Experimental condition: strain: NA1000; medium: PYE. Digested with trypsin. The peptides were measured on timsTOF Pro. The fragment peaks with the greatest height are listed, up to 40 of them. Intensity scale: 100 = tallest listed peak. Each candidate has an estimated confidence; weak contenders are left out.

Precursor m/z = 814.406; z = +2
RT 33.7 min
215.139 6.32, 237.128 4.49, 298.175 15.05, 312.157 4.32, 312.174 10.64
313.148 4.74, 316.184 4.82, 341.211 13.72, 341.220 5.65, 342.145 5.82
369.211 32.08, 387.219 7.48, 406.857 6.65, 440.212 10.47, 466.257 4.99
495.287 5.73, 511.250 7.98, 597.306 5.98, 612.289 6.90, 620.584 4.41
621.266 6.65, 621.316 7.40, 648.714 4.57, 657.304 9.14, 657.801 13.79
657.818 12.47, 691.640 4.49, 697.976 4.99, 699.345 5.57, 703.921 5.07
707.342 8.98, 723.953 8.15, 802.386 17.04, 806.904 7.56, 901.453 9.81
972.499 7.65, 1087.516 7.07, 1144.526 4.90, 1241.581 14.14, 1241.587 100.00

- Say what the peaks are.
  312.174: y2 | 802.386: y6 | 901.453: y7 | 972.499: y8 | 1087.516: y9 | 1144.526: y10 | 1241.587: y11 | 707.342: y13(2+) | 215.139: b2 | 316.184: b3 | 387.219: b4 | 612.289: y11-H2O(2+) | 298.175: b3-H2O | 369.211: b4-H2O | 440.212: int(PGDAV)

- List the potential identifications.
  TLTAPGDAVFLDDHR, near certain

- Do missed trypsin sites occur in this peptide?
  Zero.

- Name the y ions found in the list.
  y2, y6, y7, y8, y9, y10, y11 and y13.

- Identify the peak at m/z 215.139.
  The annotation at m/z 215.139 is b2, which stands for the first 2 residues (TL), charge 1+.